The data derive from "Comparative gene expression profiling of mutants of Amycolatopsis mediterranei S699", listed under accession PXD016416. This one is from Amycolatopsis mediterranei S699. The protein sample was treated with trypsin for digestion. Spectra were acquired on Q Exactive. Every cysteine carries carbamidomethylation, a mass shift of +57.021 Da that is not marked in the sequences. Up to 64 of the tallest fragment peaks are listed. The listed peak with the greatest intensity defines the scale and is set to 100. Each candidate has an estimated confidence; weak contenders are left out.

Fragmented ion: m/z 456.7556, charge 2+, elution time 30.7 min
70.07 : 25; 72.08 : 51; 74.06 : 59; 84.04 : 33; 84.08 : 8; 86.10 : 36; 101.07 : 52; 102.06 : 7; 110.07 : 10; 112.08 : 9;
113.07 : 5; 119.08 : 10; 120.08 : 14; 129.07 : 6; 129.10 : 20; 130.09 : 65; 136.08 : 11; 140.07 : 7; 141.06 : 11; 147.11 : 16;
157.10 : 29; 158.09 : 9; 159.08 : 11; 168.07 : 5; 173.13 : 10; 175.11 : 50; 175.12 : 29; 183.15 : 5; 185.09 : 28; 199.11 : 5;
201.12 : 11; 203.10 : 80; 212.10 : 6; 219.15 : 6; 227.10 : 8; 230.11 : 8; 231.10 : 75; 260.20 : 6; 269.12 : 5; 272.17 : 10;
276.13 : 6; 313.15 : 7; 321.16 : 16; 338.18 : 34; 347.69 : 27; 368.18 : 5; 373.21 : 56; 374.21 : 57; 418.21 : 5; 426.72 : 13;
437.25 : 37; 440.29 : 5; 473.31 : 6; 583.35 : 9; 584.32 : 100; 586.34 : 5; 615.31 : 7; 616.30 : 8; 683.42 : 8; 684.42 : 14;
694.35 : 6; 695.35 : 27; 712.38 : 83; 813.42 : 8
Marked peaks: y(1) +K (147.11) | y(3) +PE (373.21) | y(5) +PI (583.35) | b(2) +TE (231.10) | y(1)-H2O (129.10) | y(1)-NH3 (130.09) | a(1) (74.06) | a(2) (203.10) | immonium P (70.07) | immonium V (72.08) | immonium E-H2O (84.04) | immonium K-NH3 (84.08) | immonium L/I (86.10) | immonium E (102.06)
Sequence: TEVPIPEK
Reliability: fairly high, 95%
Molecular formula: C41H69N9O14
Monoisotopic mass: 911.4964 Da
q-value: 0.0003
Source protein: Trigger factor (tig, A0A9R0UC52)
Location: 294-301
Order not fixed by the main ion series: T1-E2, P4-I5, P6-E7